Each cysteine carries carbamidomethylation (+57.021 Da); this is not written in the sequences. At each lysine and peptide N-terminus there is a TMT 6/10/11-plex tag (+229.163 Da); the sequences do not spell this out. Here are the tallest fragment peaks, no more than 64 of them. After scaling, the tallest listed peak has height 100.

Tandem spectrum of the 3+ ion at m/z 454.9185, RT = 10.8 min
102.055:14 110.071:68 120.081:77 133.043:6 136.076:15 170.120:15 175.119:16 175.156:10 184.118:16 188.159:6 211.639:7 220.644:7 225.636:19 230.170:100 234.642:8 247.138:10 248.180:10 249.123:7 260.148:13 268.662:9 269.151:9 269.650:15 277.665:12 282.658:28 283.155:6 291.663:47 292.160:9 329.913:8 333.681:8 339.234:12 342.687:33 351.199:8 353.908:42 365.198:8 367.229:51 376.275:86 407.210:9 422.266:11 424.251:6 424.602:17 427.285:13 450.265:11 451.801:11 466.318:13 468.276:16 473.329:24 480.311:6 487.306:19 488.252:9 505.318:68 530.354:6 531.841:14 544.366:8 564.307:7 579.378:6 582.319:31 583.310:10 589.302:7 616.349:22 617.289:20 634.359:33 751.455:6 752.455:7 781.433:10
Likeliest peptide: HTNFEEK, 0.99
Mods: only the fixed ones | Share of listed intensity explained: 61% | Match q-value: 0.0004 | Source protein: Cadherin-17 (CDH17, A0A8V0YEJ3) | Organism: Gallus gallus | Measured neutral mass: 1361.734 Da
Identified fragments:
whole tag 230.170
y1 376.275
immonium F 120.081
y2 505.318
immonium H 110.071
b1 367.229
b3++ 291.663
y3 634.359
b3 582.319
b3-H2O++ 282.658
y3-H2O 616.349
y2-H2O 487.306
b2-H2O++ 225.636
b1++ 184.118
b2 468.276
immonium E 102.055
a1 339.234
b2-H2O 450.265
y4 781.433
b4++ 365.198
b2++ 234.642
b3-H2O 564.307

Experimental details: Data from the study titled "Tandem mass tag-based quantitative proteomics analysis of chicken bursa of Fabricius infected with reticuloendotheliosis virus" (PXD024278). Organism(s): Gallus gallus. Sample details: strain: specific-pathogen-free chicken; material: bursa of Fabricius; fraction: 5. The protease here was trypsin. Instrument: Q Exactive Plus; fragmentation: HCD.